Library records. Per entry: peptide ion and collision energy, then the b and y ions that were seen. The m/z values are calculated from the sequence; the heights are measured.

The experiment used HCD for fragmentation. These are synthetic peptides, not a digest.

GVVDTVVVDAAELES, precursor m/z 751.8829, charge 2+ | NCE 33
106.050 36 y1
157.097 63 b2
235.092 26 y2
256.166 72 b3
371.193 42 b4
472.240 81 b5
571.309 100 b6
670.377 56 b7
955.509 26 b10

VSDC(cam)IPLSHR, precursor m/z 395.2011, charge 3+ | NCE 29
175.119 9 y1
187.108 5 b2
200.109 1 y3^2+
302.135 2 b3
305.177 11 y5^2+
312.178 3 y2
361.719 1 y6^2+
399.210 17 y3
441.734 1 y7^2+
462.165 3 b4
499.248 1 y8^2+
512.294 10 y4
542.764 2 y9^2+
575.249 2 b5
609.347 100 y5
722.431 7 y6
882.461 3 y7

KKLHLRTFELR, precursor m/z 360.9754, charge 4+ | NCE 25
129.102 14 b2^2+
175.119 8 y1
254.174 4 b4^2+
257.197 1 b2
288.203 34 y2
310.716 1 b5^2+
357.873 20 y8^3+
385.233 2 b9^3+
395.568 19 y9^3+
411.235 17 y6^2+
417.246 13 y3
438.266 100 y10^3+
467.777 72 y7^2+
536.307 25 y8^2+
564.314 2 y4
592.849 16 y9^2+
665.362 2 y5

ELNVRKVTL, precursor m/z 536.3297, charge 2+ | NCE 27
132.102 13 y1
233.150 100 y2
243.134 28 b2
332.218 3 y3
357.177 13 b3
415.266 38 y7^2+
420.259 65 b7^2+
460.313 6 y4
470.782 68 b8^2+
471.808 61 y8^2+
612.346 11 b5
616.414 28 y5
715.482 26 y6
740.441 31 b6
829.525 94 y7
839.510 83 b7
940.557 6 b8
942.609 5 y8

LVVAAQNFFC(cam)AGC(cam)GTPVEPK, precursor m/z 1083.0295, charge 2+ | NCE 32
147.113 20 y1
213.160 75 b2
244.166 92 y2
312.228 39 b3
373.208 12 y3
383.265 19 b4
454.302 13 b5
569.329 100 y5
727.398 22 y7
944.451 31 y9
1015.488 26 y10
1175.518 34 y11
1322.587 38 y12
1469.655 16 y13
1583.698 23 y14

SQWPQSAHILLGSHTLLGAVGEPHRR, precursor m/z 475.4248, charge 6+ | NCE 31
175.119 18 y1
216.098 63 b2
234.643 1 y3^2+
283.169 37 y4^2+
347.691 2 y5^2+
376.202 100 y6^2+
402.177 15 b3
425.736 50 y7^2+
461.254 30 y8^2+
468.279 2 y3
481.604 4 y13^3+
489.765 48 y9^2+
499.230 5 b4
510.615 2 y14^3+
529.622 3 y15^3+
546.307 24 y10^2+
565.332 5 y4
567.317 7 y16^3+
602.849 14 y11^2+
605.011 9 y17^3+
653.373 18 y12^2+
765.418 32 y14^2+
771.894 3 b14^2+
793.929 6 y15^2+
850.464 7 y7
850.471 7 y16^2+
907.013 3 y17^2+

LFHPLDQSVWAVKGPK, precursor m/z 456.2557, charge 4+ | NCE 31
147.113 11 y1
244.166 12 y2
261.160 2 b2
264.679 1 y5^2+
300.197 5 y6^2+
301.187 47 y3
362.195 10 b6^2+
393.237 35 y7^2+
398.219 46 b3
426.224 6 b7^2+
429.282 37 y4
442.771 7 y8^2+
469.740 3 b8^2+
475.601 3 y13^3+
486.287 12 y9^2+
495.271 6 b4
521.288 1 y14^3+
528.350 36 y5
550.317 3 y10^2+
570.310 3 y15^3+
599.388 88 y6
607.830 10 y11^2+
664.372 5 y12^2+
712.898 44 y13^2+
723.382 18 b6
785.467 100 y7
851.441 8 b7
884.535 12 y8
938.473 9 b8
971.567 11 y9
1037.542 3 b9
1099.626 3 y10
1214.653 6 y11

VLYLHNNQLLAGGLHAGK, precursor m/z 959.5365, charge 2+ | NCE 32
147.113 5 y1
204.134 13 y2
213.160 90 b2
275.171 49 y3
376.223 100 b3
412.230 83 y4
489.307 9 b4
525.314 12 y5
548.301 8 b9^2+
582.336 20 y6
604.843 6 b10^2+
626.366 40 b5
639.357 65 y7
640.362 17 b11^2+
646.857 2 y13^2+
668.872 3 b12^2+
697.383 5 b13^2+
710.394 73 y8
715.387 79 y14^2+
740.409 27 b6
771.929 27 y15^2+
822.454 29 b15^2+
823.478 45 y9
853.460 29 y16^2+
854.452 16 b7
857.973 12 b16^2+
886.484 8 b17^2+
910.002 8 y17^2+
936.562 31 y10
982.510 30 b8
1064.621 12 y11
1095.595 33 b9
1178.664 34 y12
1208.679 23 b10
1279.716 17 b11
1292.707 63 y13
1336.737 5 b12
1393.759 17 b13
1429.766 48 y14
1506.843 22 b14
1542.850 9 y15
1643.902 2 b15
1705.913 3 y16

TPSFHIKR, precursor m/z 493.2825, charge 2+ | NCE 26
175.119 21 y1
199.108 15 b2
277.182 6 y4^2+
286.140 4 b3
303.214 9 y2
350.716 7 y5^2+
394.232 40 y6^2+
416.298 10 y3
433.208 4 b4
442.759 100 y7^2+
553.357 28 y4
570.267 4 b5
683.351 7 b6
700.425 20 y5
787.457 44 y6
811.446 5 b7
884.510 3 y7

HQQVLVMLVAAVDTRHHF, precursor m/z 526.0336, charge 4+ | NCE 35
166.086 20 y1
266.125 25 b2
303.145 43 y2
394.183 45 b3
491.746 29 y8^2+
493.252 100 b4
527.265 46 y9^2+
576.799 87 y10^2+
606.336 99 b5
633.341 26 y11^2+
697.353 53 y5
698.861 31 y12^2+
705.404 77 b6
812.380 37 y6
836.445 25 b7
911.448 21 y7
982.485 32 y8
1053.522 44 y9

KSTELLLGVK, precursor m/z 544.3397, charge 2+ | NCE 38
147.113 84 y1
216.134 12 b2
246.181 23 y2
303.203 83 y3
416.287 75 y4
446.225 3 b4
529.371 38 y5
559.309 16 b5
642.455 30 y6
672.393 35 b6
771.497 26 y7
785.477 5 b7
842.498 17 b8
872.545 53 y8
941.567 13 b9
959.577 100 y9

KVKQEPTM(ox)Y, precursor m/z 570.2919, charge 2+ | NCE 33
182.081 35 y1
228.171 36 b2
329.117 89 y2
356.266 18 b3
406.237 28 b7^2+
430.164 24 y3
479.755 78 b8^2+
484.324 17 b4
527.217 100 y4
613.367 81 b5
656.260 10 y5
710.420 13 b6
811.467 61 b7
912.413 72 y7
958.503 11 b8
1011.482 37 y8

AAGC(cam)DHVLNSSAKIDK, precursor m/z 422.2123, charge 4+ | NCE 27
143.081 16 b2
147.113 9 y1
200.103 1 b3
252.163 1 y4^2+
262.140 4 y2
287.682 1 y5^2+
331.198 3 y6^2+
374.714 5 y7^2+
375.224 6 y3
404.563 1 y11^3+
431.735 4 y8^2+
442.905 3 y12^3+
469.711 1 b9^2+
488.277 5 y9^2+
496.249 8 y13^3+
503.319 5 y4
515.256 100 y14^3+
537.811 3 y10^2+
538.935 53 y15^3+
574.356 10 y5
606.341 7 y11^2+
661.388 10 y6
663.854 9 y12^2+
743.870 5 y13^2+
748.420 9 y7
770.365 1 b15^2+
772.380 6 y14^2+
862.463 6 y8
975.547 2 y9
1074.615 1 y10
1112.479 1 b11